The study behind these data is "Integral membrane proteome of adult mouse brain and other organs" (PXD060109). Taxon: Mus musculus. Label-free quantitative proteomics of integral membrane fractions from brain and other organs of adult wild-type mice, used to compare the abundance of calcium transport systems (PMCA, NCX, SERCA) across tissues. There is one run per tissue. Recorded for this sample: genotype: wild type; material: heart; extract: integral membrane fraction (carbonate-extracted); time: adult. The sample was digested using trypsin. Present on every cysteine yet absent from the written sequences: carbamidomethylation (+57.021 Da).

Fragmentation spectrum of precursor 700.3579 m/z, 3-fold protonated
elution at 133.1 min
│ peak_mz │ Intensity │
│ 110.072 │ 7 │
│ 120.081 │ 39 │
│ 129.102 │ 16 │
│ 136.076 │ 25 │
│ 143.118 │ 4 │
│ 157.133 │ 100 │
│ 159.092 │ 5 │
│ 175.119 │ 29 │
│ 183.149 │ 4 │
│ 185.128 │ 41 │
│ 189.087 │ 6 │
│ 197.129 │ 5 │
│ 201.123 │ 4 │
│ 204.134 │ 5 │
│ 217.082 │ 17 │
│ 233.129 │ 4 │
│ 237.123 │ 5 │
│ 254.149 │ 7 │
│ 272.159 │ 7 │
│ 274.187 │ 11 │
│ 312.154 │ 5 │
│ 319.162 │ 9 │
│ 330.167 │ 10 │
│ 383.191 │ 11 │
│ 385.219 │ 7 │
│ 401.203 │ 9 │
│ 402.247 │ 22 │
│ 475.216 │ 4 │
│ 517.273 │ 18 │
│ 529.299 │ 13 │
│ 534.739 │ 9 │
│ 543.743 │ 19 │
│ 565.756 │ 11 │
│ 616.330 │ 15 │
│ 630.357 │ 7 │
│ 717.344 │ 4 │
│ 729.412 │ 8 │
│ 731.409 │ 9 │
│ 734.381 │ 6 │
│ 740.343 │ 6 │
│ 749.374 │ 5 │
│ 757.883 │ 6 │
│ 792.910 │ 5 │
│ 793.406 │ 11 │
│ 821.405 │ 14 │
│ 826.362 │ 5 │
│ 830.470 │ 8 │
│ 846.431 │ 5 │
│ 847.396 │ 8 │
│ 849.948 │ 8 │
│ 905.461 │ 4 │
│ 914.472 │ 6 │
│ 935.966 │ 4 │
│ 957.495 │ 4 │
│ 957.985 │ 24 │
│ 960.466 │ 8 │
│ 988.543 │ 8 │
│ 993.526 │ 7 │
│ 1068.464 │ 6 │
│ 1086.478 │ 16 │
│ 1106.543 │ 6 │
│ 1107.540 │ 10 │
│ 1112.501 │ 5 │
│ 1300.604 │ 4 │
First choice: no reliable match
Neutral mass: 2098.052 Da